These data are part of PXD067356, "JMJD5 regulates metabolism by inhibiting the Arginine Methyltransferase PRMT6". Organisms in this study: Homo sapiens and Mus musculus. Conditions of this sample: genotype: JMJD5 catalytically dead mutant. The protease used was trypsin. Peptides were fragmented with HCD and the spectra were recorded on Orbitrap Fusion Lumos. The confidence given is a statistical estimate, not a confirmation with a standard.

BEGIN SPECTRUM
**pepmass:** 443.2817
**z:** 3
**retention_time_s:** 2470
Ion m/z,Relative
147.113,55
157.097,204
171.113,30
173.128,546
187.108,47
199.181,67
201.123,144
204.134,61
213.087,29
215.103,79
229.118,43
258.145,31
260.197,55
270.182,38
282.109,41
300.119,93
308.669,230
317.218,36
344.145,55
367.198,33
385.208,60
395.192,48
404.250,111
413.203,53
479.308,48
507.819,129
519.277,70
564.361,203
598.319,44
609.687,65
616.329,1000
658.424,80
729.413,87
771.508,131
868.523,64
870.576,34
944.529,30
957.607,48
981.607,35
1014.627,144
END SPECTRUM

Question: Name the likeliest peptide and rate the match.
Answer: TVIGSVLLRELK [0.99]

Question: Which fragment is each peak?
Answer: {"147.113": "y1 +K", "260.197": "y2 +L", "658.424": "y5 +LRE", "771.508": "y6 +L", "870.576": "y7 +V", "957.607": "y8 +S", "479.308": "y8++", "1014.627": "y9 +G", "507.819": "y9++", "564.361": "y10++ +I", "201.123": "b2 +TV", "173.128": "a2", "258.145": "int(IGS)", "270.182": "int(VIG)"}

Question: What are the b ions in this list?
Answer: b2.

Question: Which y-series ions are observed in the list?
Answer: y1, y2, y5, y6, y7, y8, y9 and y10.